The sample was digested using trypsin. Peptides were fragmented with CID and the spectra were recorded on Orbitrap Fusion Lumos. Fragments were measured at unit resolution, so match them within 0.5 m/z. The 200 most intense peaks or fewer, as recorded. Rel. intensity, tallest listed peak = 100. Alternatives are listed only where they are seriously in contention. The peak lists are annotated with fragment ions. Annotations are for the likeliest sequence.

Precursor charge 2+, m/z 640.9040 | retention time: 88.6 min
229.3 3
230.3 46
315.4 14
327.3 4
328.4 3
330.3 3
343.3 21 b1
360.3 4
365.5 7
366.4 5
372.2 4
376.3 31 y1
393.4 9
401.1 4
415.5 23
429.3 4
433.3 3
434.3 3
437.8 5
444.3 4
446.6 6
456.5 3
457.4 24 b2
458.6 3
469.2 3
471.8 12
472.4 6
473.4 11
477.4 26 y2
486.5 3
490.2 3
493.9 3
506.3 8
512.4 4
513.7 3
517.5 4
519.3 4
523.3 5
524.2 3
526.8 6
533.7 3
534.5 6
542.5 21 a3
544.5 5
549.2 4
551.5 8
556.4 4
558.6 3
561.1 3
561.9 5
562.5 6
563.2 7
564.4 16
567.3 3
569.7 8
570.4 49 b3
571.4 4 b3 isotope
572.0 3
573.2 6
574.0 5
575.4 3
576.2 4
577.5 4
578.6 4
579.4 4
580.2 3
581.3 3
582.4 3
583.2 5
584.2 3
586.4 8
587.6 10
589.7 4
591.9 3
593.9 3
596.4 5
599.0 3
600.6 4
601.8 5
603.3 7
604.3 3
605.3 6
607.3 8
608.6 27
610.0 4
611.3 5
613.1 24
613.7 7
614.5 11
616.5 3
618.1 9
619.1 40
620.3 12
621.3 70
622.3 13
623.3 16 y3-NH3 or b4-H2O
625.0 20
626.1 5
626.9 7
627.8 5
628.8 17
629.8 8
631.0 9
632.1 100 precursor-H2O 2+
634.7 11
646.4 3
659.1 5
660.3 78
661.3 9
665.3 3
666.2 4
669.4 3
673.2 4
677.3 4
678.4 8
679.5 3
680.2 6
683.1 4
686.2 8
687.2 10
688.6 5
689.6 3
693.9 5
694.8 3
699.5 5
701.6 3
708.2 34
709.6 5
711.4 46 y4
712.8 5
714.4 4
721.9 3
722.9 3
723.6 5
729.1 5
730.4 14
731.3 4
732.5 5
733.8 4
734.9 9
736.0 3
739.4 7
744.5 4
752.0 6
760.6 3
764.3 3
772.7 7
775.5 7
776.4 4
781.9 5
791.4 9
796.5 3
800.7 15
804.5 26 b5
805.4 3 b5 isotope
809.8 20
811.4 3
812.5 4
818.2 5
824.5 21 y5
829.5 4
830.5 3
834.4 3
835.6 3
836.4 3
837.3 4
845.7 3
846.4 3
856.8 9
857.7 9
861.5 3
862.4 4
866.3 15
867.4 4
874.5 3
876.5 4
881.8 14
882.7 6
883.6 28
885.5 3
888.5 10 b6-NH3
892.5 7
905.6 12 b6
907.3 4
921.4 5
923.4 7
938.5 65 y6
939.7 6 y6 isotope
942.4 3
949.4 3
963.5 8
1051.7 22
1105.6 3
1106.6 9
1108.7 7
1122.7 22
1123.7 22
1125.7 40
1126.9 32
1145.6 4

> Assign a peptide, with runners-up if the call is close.
[+229.1629]-INLAYTK[+229.1629]
Est. probability: 85%

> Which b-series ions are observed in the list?
b1, b2, b3, b5 and b6.

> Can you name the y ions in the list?
y1, y2, y4, y5 and y6.

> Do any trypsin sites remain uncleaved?
Zero.

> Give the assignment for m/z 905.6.
m/z 905.6 is due to b6, that is, the first 6 residues (INLAYT), charge 1+.